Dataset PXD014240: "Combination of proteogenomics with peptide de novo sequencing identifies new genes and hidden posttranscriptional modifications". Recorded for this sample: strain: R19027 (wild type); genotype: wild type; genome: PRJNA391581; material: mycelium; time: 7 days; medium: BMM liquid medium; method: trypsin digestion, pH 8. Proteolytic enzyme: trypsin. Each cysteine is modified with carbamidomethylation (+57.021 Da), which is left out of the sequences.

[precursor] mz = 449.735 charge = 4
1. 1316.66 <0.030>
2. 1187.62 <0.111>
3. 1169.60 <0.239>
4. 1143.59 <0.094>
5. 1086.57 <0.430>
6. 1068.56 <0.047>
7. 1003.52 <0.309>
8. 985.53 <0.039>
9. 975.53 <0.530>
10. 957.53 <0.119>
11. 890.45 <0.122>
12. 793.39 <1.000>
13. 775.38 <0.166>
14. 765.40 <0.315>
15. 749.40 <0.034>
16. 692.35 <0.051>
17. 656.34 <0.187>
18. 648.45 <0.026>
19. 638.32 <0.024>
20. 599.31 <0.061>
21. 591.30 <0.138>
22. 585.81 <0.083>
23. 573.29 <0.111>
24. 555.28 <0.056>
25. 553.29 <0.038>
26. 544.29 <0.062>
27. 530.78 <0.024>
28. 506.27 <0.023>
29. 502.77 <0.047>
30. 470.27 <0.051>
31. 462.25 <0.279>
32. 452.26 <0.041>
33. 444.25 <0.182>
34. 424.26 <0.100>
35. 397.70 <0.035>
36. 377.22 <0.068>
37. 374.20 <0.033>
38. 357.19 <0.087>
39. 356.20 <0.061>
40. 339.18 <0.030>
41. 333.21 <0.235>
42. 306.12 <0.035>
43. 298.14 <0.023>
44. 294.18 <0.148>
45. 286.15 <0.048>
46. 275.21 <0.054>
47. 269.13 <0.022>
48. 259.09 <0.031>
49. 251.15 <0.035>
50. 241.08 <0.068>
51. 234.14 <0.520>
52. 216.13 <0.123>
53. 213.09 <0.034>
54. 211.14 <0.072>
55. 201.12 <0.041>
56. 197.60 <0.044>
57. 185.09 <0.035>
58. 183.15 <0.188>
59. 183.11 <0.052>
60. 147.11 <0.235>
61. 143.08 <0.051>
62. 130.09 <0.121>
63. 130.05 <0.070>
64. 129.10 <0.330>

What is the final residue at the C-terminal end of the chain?
Lysine [K].

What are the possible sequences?
ERAIEGHPITTEEVSK (99%)

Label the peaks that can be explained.
793.39,b7+
975.53,a9+
234.14,y2+
1086.57,b10-H2O+
129.10,y1-H2O+
765.40,a7+
1003.52,b9+
462.25,y4+
147.11,y1+
333.21,y3+
183.15,int PI-CO
656.34,b6+
444.25,y4-H2O+
775.38,b7-H2O+
591.30,y5+
216.13,y2-H2O+
890.45,b8+
130.09,y1-NH3+
573.29,y5-H2O+
1187.62,b11-H2O+
357.19,b3+
211.14,int PI
241.08,int EE-H2O
599.31,b5+
470.27,b4+
692.35,y6+
286.15,b2+
452.26,b4-H2O+
985.53,b9-H2O+
259.09,int EE
339.18,b3-H2O+
1316.66,b12-H2O+
638.32,b6-H2O+
269.13,b2-NH3+